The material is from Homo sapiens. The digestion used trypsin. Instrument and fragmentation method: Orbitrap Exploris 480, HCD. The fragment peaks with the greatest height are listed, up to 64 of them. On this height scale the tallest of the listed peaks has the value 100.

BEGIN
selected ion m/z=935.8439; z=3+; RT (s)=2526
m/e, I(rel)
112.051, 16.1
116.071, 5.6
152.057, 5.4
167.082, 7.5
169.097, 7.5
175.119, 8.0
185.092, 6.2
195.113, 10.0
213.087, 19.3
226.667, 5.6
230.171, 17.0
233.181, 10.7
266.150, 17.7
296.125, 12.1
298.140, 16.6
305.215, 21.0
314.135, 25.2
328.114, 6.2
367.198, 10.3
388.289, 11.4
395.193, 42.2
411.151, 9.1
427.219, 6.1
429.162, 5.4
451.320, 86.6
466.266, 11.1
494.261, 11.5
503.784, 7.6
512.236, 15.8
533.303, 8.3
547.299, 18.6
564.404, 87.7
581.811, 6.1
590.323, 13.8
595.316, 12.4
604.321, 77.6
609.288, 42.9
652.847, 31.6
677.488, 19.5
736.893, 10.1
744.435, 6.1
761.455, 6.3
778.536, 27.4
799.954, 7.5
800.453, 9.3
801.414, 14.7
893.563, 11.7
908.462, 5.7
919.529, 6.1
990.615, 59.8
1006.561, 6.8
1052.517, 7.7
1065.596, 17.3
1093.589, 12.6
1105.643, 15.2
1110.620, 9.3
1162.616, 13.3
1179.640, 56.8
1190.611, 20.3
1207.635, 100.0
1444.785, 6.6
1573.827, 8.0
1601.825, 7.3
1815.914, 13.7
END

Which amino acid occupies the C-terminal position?
The residue is lysine (K).

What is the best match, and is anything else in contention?
[+304.2071]-RVNSASSSNPPAEVDPDTILK[+304.2071]
Est. probability: 0.99

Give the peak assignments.
| m/z | ion |
|---|---|
| 451.320 | y1 |
| 564.404 | y2 |
| 677.488 | y3 |
| 778.536 | y4 |
| 893.563 | y5 |
| 990.615 | y6 |
| 1105.643 | y7 |
| 799.954 | y12^2 |
| 761.455 | b4 |
| 919.529 | b6 |
| 1006.561 | b7 |
| 503.784 | b7^2 |
| 1093.589 | b8 |
| 547.299 | b8^2 |
| 1207.635 | b9 |
| 604.321 | b9^2 |
| 652.847 | b10^2 |
| 736.893 | b12^2 |
| 1601.825 | b13 |
| 801.414 | b13^2 |
| 1815.914 | b15 |
| 908.462 | b15^2 |
| 744.435 | b4-NH3 |
| 1190.611 | b9-NH3 |
| 595.316 | b9-H2O^2 |
| 1065.596 | a8 |
| 1179.640 | a9 |
| 1573.827 | a13 |
| 169.097 | PA internal |
| 185.092 | DP-CO internal |
| 195.113 | PP internal |
| 213.087 | DP internal |
| 266.150 | PPA internal |
| 296.125 | PDT-H2O internal |
| 298.140 | PAE internal |
| 314.135 | PDT internal |
| 328.114 | DPD internal |
| 395.193 | PPAE internal |
| 427.219 | PDTI internal |
| 429.162 | DPDT internal |
| 494.261 | PPAEV internal |
| 512.236 | PAEVD internal |
| 609.288 | PPAEVD internal |
| 305.215 | intact tag |
| 800.453 | y12^2 13C |